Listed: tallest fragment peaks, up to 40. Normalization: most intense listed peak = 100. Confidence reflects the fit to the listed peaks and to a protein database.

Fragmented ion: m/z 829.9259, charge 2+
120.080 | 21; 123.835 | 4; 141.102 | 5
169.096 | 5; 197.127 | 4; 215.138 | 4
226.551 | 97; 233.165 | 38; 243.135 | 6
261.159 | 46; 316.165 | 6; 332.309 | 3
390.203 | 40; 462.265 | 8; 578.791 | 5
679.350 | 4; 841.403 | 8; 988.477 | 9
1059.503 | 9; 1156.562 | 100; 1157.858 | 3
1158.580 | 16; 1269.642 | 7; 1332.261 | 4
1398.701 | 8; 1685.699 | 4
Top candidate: FLEIPAFYTDVSTR
Certainty: 99%
Mods: none
Monoisotopic mass: 1657.8352 Da
Intensity explained: 70%
Backbone bonds with an ion: 7 of 13
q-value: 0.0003
Protein match: FAD-binding PCMH-type domain-containing protein (FOMPIDRAFT_83615, S8E0Q3)
Protein positions: 298-311
Residues whose order the peaks leave open: F1-L2, Y8-D10, V11-R14
Ion assignments: {"y10+": 1156.562, "b2+": 261.159, "b3+": 390.203, "a2+": 233.165, "imm. F": 120.080, "y9+": 1059.503, "y8+": 988.477, "y4+": 462.265, "y12+": 1398.701, "y7+": 841.403, "y11+": 1269.642, "int PAF": 316.165, "int LE": 243.135, "int PA-CO": 141.102, "int PA": 169.096, "y10++": 578.791, "int LE-CO": 215.138}

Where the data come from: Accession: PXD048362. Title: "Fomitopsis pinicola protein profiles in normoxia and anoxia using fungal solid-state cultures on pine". Biological source: Fomitopsis pinicola. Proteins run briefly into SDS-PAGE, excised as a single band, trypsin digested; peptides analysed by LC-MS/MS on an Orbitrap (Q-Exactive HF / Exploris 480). The sample was digested using trypsin. Data acquired on Orbitrap Exploris 480.